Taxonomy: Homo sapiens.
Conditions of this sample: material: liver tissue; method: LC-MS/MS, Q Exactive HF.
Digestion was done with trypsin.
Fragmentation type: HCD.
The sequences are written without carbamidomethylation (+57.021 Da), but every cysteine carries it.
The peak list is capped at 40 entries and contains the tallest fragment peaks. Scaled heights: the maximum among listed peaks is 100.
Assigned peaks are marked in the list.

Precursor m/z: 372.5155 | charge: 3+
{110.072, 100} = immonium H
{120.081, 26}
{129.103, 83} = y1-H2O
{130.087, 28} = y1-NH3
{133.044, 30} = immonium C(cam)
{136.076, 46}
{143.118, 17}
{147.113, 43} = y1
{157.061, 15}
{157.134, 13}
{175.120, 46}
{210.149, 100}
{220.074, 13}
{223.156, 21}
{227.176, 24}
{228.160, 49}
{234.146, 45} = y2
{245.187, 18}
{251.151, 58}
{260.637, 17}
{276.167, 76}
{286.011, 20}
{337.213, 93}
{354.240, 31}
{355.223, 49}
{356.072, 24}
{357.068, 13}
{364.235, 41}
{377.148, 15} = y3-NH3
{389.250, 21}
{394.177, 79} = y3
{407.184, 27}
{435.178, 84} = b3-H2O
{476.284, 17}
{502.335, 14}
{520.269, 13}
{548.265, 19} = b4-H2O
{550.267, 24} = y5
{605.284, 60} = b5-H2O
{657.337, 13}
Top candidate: EWHIGVCSK (secure, 99%)
PTMs: only the fixed ones; Elemental formula: C49H74N14O14S; Calculated monoisotopic mass: 1114.5230 Da; Error: +1.5 ppm; Explained intensity: 40%; Bond coverage: 4 of 8; Order not shown by the fragments: E1-I4, G5-V6